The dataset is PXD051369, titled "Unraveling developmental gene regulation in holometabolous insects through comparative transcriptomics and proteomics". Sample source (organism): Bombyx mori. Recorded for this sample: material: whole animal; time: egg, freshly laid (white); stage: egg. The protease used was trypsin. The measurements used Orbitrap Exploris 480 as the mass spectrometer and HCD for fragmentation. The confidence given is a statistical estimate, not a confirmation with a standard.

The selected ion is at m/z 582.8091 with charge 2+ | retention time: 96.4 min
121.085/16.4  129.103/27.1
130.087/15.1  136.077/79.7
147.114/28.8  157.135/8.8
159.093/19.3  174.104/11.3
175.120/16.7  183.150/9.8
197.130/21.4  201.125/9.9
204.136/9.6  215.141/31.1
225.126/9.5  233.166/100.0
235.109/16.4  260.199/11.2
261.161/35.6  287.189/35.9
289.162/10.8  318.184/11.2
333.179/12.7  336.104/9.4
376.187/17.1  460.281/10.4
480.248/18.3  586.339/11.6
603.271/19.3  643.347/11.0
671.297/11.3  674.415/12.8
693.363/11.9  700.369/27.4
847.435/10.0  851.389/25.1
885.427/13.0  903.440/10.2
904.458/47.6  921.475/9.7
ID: FLGFGGPIGDGK (99%)
Modifications: none; Chemical formula: C55H81N13O15; Theoretical neutral mass: 1163.5975 Da; Mass error: +5.3 ppm; Taxon: Bombyx mori; Observed mass: 1163.604 Da; Order taken from the database: F1-L2, G6-I8, G9-D10
What each peak is:
129.103	y1-H2O
130.087	y1-NH3
147.114	y1
204.136	y2
233.166	a2
261.161	b2
318.184	b3
376.187	y4
643.347	y7
700.369	y8
847.435	y9
904.458	y10